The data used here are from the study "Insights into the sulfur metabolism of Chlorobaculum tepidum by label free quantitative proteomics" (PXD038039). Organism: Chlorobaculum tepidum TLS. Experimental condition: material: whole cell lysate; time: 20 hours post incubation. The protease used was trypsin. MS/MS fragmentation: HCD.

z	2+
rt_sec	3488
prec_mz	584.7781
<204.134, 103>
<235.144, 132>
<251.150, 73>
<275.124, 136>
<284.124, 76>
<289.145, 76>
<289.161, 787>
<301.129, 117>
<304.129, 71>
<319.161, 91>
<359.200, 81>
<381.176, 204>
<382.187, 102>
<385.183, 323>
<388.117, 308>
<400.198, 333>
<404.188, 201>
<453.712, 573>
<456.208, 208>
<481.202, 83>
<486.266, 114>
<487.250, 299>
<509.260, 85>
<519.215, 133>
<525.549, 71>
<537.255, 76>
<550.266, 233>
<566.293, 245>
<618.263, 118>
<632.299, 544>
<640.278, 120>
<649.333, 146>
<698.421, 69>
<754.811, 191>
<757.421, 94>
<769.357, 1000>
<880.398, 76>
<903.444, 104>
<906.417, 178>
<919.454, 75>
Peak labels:
289.161 → y2 +NR
404.188 → y3 +D
519.215 → y4 +D
632.299 → y5 +I
769.357 → y6 +H
385.183 → y6 2+
906.417 → y7 +H
453.712 → y7 2+
400.198 → b3 +VYH
537.255 → b4 +H
880.398 → b7 +IDD
382.187 → b3-H2O
235.144 → a2
509.260 → a4
251.150 → HI internal
275.124 → HH internal
301.129 → YH internal
481.202 → HIDD internal
Proposed peptide: VYHHIDDNR
Probability correct: 99%
Matched intensity: 62%
Bonds covered: 6 of 8
Source protein: Isoleucine--tRNA ligase (ileS, Q8KFL5)
Species: Chlorobaculum tepidum
Neutral mass: 1167.542 Da